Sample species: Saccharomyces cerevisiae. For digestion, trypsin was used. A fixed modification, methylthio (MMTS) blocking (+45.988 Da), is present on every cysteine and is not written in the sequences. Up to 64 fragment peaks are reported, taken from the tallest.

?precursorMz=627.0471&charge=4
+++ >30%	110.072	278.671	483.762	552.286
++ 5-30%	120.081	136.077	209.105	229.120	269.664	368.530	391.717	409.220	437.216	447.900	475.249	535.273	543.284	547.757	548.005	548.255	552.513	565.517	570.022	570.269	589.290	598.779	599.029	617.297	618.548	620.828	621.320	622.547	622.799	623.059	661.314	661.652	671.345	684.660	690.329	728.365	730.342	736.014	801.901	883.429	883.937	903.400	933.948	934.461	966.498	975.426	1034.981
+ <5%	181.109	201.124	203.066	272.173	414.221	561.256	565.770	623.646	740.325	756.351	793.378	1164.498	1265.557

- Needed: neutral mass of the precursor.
  That works out to 2504.159 Da: (m/z − 1.00728) × 4.

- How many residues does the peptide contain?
  A total of 21 residues.

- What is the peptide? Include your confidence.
  LDAHSDTYFNTHHPSPEQRPR
P(correct): 99%
Close rivals: none close

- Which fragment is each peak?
  483.762 y8 2+ | 110.072 imm. H | 552.286 y9 2+ | 278.671 y4 2+ | 690.329 y17 3+ | 622.799 precursor-NH3 4+ | 599.029 y20 4+ isotope | 570.022 y19 4+ | 570.269 y19 4+ isotope | 622.547 precursor-H2O 4+ | 728.365 y12 2+ | 801.901 y13 2+ | 620.828 y10 2+ | 209.105 int AH | 136.077 imm. Y | 598.779 y20 4+ | 391.717 y6 2+ | 883.937 y14 2+ isotope | 229.120 b2 | 671.345 y11 2+ | 120.081 imm. F | 409.220 a4 | 661.652 y16 3+ isotope | 437.216 b4 | 736.014 y18 3+ | 883.429 y14 2+ | 1034.981 y17 2+ | 661.314 y16 3+ | 975.426 b17 2+ | 543.284 y9-H2O 2+ | 368.530 y9 3+ | 933.948 y15 2+ | 475.249 y8-NH3 2+ | 589.290 y14 3+ | 447.900 y11 3+ | 903.400 b8 | 181.109 int AH-CO | 793.378 y13-NH3 2+ | 272.173 y2 | 201.124 a2 | 1265.557 b11 | 414.221 y10 3+ | 1164.498 b10 | 740.325 b7 | 203.066 int SD